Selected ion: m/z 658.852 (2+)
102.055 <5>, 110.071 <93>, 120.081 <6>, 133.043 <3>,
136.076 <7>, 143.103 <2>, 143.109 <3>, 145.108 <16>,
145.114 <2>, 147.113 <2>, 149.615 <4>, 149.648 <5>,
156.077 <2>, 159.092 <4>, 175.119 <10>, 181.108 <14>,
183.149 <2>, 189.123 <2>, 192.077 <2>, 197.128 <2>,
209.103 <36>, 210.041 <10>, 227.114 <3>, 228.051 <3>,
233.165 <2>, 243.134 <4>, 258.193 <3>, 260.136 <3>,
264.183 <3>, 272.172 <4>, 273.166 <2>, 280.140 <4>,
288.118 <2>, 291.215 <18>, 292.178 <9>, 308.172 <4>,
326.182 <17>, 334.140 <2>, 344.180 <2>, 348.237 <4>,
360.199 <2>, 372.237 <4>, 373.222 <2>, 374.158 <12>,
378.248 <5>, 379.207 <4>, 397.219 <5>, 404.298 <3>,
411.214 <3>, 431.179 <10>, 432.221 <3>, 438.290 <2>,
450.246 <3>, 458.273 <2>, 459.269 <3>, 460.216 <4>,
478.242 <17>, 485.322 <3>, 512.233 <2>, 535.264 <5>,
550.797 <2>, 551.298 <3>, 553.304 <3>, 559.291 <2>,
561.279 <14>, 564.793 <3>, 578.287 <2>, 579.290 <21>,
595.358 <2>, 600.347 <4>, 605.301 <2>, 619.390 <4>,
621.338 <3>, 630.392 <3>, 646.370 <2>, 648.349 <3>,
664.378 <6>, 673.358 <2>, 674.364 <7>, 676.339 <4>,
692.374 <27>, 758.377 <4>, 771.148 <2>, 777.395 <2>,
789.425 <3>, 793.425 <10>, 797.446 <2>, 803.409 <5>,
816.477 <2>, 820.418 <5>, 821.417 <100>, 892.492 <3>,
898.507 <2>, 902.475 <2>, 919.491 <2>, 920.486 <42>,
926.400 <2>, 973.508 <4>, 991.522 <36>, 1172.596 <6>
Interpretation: (itraq4)-FGETLEVAHAV 0.99
Molecular formula: C57[13C]3H93N14[15N]O18 | Monoisotopic mass: 1315.6894 Da | Bonds covered: 8 of 10 | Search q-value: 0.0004 | Protein match: 3-oxoacyl-[acyl-carrier-protein] reductase (Cbr4, Q91VT4) | Termini: one end was not made by the enzyme | Stretches of unproven order: G2-E3, A10-V11
Peak assignments:
- 189.123: y2
- 326.182: y3
- 397.219: y4
- 292.178: b1
- 478.242: b3
- 579.290: b4
- 692.374: b5
- 821.417: b6
- 920.486: b7
- 991.522: b8
- 564.793: b9++
- 308.172: y3-H2O
- 379.207: y4-H2O
- 561.279: b4-H2O
- 674.364: b5-H2O
- 803.409: b6-H2O
- 902.475: b7-H2O
- 973.508: b8-H2O
- 264.183: a1
- 450.246: a3
- 551.298: a4
- 664.378: a5
- 793.425: a6
- 892.492: a7
- 181.108: AH-CO internal
- 209.103: AH internal
- 243.134: LE internal
- 280.140: AHA internal
- 288.118: GET internal
- 344.180: ETL internal
- 102.055: imm(E)
- 110.071: imm(H)
- 120.081: imm(F)
- 145.108: cleaved tag

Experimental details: This one is from Mus musculus. Recorded for this sample: material: sperm; itraq mix: Cmtm4 knockout and wild type. The peptides come from proteins digested with trypsin. What were the spectra measured on? Q Exactive.